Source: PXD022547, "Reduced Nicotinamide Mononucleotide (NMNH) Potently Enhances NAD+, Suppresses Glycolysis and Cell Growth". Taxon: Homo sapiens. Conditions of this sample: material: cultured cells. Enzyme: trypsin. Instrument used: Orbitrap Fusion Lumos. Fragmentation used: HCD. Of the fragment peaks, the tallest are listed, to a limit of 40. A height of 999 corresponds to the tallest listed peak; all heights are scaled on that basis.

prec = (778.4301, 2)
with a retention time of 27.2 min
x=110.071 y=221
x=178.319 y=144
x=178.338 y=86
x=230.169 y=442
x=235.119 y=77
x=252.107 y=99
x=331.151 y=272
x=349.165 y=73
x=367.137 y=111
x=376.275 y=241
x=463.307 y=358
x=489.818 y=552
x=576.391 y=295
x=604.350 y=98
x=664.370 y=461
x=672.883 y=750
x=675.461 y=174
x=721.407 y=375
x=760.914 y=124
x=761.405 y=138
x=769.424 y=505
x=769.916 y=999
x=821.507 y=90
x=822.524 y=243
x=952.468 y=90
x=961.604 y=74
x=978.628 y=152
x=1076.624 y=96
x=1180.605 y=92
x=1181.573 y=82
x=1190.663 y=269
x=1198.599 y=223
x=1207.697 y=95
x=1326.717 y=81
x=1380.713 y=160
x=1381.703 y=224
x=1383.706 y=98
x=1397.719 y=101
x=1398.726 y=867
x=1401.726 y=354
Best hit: NPHNDRFVLSK[+229.1629], high
Mods: a TMT 6/10/11-plex tag on K11
Elemental formula: C66[13C]4H111N20[15N]O19
Calculated monoisotopic mass: 1554.8470 Da
Explained intensity: 70%
Source protein: Transketolase (TKT, P29401)
Position in protein: 65-75
Precursor neutral mass: 1554.846 Da
Annotated peaks: 376.275 [y1] | 463.307 [y2] | 576.391 [y3] | 675.461 [y4] | 822.524 [y5] | 978.628 [y6] | 489.818 [y6²⁺] | 1207.697 [y8] | 604.350 [y8²⁺] | 672.883 [y9²⁺] | 721.407 [y10²⁺] | 349.165 [b3] | 961.604 [y6-NH3] | 1076.624 [y7-NH3] | 1190.663 [y8-NH3] | 664.370 [y9-NH3²⁺] | 331.151 [b3-H2O] | 769.424 [precursor-H2O²⁺] | 769.916 [precursor-NH3²⁺] | 235.119 [internal PH] | 252.107 [internal HN] | 367.137 [internal HND] | 110.071 [imm(H)] | 230.169 [whole tag]